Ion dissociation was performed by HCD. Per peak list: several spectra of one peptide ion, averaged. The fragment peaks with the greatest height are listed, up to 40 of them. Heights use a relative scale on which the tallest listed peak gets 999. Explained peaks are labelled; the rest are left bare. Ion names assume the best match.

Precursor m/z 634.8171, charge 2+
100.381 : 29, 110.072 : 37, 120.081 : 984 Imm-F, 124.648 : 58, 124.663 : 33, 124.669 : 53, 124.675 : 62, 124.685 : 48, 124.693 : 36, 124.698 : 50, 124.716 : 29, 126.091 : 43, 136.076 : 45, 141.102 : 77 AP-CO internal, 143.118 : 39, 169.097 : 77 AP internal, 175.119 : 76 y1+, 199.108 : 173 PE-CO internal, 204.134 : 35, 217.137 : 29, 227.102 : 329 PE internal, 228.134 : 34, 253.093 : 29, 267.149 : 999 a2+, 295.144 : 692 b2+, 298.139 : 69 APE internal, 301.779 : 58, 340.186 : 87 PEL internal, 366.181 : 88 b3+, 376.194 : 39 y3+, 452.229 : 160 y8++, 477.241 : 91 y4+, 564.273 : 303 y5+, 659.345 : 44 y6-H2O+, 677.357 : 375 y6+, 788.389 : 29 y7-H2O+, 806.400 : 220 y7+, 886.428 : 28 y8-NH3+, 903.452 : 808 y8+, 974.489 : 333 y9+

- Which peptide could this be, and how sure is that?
  FFAPELSTSNR (prob. 0.99)

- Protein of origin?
  D-2-hydroxyglutarate dehydrogenase (ydiJ, P77748), residues 141 to 151.

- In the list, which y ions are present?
  y1, y3, y4, y5, y6, y7, y8 and y9.

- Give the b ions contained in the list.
  b2 and b3.

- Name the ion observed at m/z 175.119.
  The peak at m/z 175.119 is y1+: the last residue (R), charge 1+.